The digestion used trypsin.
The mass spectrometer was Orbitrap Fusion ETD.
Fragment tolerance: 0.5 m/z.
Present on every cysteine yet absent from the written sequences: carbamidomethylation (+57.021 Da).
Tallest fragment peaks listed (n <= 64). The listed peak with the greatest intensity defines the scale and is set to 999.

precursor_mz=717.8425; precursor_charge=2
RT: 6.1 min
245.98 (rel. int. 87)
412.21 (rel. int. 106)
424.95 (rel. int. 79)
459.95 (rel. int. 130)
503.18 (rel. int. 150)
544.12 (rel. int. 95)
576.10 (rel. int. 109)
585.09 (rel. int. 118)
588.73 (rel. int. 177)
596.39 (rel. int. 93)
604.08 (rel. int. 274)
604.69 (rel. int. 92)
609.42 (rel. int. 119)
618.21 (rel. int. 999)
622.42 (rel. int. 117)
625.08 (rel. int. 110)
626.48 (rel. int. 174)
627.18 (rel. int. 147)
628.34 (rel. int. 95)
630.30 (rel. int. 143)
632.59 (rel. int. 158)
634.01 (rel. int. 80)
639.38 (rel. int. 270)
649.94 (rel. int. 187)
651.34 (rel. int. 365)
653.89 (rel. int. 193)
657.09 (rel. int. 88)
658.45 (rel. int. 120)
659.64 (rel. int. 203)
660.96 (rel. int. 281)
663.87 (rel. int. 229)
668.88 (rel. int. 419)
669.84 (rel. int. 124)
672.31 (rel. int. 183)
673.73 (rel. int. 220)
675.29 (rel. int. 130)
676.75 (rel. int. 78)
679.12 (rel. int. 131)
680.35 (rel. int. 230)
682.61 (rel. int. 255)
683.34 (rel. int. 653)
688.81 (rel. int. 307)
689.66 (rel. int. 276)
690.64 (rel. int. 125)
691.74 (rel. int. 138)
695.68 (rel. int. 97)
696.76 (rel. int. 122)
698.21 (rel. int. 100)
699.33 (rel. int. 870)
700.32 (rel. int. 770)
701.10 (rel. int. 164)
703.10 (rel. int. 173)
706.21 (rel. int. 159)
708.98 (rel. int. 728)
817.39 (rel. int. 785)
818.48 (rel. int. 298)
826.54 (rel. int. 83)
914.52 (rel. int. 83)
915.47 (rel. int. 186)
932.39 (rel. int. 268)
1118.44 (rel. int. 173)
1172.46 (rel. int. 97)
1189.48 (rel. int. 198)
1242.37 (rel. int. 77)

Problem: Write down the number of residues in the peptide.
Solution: Length: 12 residues.

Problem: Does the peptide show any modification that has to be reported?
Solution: None to report.

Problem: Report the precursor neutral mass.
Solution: Result 1433.670 Da; calc: (m/z − 1.00728) × 2.

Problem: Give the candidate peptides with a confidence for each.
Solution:
  CRGEDSKVQEAR	0.98

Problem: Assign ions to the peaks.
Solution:
| m/z | ion |
|---|---|
| 245.98 | y_2 |
| 503.18 | b_4 or y_4 |
| 618.21 | b_5 |
| 708.98 | p-H2O++ |
| 817.39 | y_7 |
| 818.48 | y_7 isotope |
| 932.39 | b_8 or y_8 |
| 1118.44 | y_10 |
| 1172.46 | b_10-NH3 |
| 1189.48 | b_10 |
| 1242.37 | b_11-H2O |

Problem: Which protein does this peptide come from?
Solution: Phospholipid phosphatase 3 (Plpp3, Q99JY8), residues 182 to 193.

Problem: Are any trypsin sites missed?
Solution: 2 skipped, after R2 and K7.